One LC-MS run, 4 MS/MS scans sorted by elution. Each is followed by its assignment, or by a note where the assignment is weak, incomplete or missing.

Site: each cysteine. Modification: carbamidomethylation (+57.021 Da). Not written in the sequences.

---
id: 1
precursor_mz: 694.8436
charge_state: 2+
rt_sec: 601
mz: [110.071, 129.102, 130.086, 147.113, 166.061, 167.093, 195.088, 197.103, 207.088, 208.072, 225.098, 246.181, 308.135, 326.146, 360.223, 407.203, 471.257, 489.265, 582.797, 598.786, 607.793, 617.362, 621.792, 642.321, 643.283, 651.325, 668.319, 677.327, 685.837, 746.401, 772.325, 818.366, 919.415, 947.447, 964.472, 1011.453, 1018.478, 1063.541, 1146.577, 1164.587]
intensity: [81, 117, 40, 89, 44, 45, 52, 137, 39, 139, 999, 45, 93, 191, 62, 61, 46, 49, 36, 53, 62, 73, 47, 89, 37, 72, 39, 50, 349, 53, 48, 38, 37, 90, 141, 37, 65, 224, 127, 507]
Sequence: SHTVW[+31.9898]EKENVK (prob. 0.90)
Modifications: dioxidation on W5
Backbone bonds with an ion: 10 of 10
Species: Homo sapiens
Peak assignments:
225.098 b2
1164.587 y9
685.837 prec-H2O^2
1063.541 y8
326.146 b3
964.472 y7
197.103 a2
1146.577 y9-H2O
129.102 y1-H2O
308.135 b3-H2O
947.447 y7-NH3
147.113 y1
642.321 y10-H2O^2
110.071 imm(H)
617.362 y5
651.325 y10^2
360.223 y3
407.203 b4-H2O
746.401 y6
489.265 y4
772.325 b6
621.792 b10^2
471.257 y4-H2O
246.181 y2
130.086 y1-NH3
207.088 b2-H2O
643.283 b5
1011.453 b8-H2O
582.797 y9^2

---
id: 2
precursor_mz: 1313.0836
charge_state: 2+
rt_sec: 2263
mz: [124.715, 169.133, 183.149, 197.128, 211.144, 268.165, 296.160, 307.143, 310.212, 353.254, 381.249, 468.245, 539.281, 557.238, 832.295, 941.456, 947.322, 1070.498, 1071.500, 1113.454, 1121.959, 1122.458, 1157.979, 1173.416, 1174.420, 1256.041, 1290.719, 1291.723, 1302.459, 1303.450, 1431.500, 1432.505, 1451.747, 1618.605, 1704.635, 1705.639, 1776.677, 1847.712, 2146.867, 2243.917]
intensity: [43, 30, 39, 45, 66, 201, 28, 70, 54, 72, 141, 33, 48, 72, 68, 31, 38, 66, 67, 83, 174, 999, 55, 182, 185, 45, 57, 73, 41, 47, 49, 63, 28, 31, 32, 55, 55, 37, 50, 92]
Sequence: IPVAPPTTAASSVEEPEDCDSYCK via the M+2 peak (prob. 0.90)
Modifications: only the fixed ones
Backbone bonds with an ion: 11 of 23
Species: Homo sapiens
Peak assignments:
1122.458 y20^2 13C
268.165 internal PVA
1174.420 y9 13C
1173.416 y9
1121.959 y20^2
381.249 b4
1113.454 y20-NH3^2
557.238 y4
353.254 a4
307.143 y2
832.295 y6
211.144 b2
1432.505 y11 13C
1705.639 y14 13C
310.212 b3
1431.500 y11
539.281 internal PPTTAA
1302.459 y10
183.149 a2
947.322 y7
468.245 internal PPTTA
1704.635 y14
296.160 internal PPT

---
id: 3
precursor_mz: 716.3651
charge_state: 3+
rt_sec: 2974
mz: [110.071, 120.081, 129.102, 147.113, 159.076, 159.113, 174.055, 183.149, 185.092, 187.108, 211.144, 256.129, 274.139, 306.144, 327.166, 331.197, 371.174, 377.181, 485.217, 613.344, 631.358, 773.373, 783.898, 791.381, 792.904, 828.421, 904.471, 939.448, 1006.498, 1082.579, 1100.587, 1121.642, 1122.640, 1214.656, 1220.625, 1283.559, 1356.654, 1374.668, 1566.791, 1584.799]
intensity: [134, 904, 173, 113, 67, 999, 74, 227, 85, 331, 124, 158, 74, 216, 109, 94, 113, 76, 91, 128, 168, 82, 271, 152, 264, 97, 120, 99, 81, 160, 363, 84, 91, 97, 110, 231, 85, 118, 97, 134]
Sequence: SVSAFAPICNPVLCPW[+15.9949]GKK (prob. 0.65) or SVSAFAPICNPVLCP[+15.9949]WGKK (prob. 0.10)
Peak assignments (top candidate):
159.113 a2
120.081 imm(F)
1100.587 y9
187.108 b2
792.904 y13^2
183.149 internal PI-CO
306.144 internal SAF
129.102 y1-H2O
631.358 y5
256.129 b3-H2O
791.381 y6
1584.799 y13
211.144 internal PI
904.471 y7
1374.668 y11
147.113 y1
371.174 internal PIC
327.166 b4-H2O
828.421 y14^2
485.217 internal PICN
377.181 internal SAFA
274.139 b3
159.076 internal SA

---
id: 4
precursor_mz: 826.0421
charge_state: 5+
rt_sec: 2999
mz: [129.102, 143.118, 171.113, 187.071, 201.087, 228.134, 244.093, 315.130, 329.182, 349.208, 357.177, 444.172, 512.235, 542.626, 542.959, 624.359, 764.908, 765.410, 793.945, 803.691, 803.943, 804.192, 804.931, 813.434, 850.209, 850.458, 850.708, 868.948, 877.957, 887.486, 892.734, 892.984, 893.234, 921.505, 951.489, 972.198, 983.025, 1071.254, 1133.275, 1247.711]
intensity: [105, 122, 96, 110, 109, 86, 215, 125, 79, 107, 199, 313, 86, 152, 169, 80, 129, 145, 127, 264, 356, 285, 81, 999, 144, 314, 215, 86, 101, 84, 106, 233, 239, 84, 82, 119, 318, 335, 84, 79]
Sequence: AENEIGIGEPSLPSRPVVAKDPIEPPGPPTNFRVVDTTK via the M+2 peak (prob. 0.90)
Modifications: none
Backbone bonds with an ion: 11 of 38
Species: Homo sapiens
Peak assignments:
813.434 y15^2
1071.254 y30^3
983.025 y18^2
444.172 b4
244.093 internal EN
357.177 internal NEI
542.959 y15^3 13C
542.626 y15^3
765.410 y14^2 13C
764.908 y14^2
315.130 b3
143.118 internal IG-CO
972.198 y27^3
187.071 internal GE
201.087 b2
349.208 y3
129.102 y1-H2O
877.957 y16^2
171.113 internal IG
868.948 y16-H2O^2
228.134 internal GIG
1133.275 y32^3

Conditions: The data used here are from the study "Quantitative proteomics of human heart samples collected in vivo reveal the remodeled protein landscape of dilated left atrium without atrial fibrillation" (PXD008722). This sample is of Homo sapiens origin. Sample details: material: right atrium biopsy; clinical group: mitral valve regurgitation; fraction: 7. The proteins had been digested by trypsin. Run on Q Exactive, fragmented with HCD.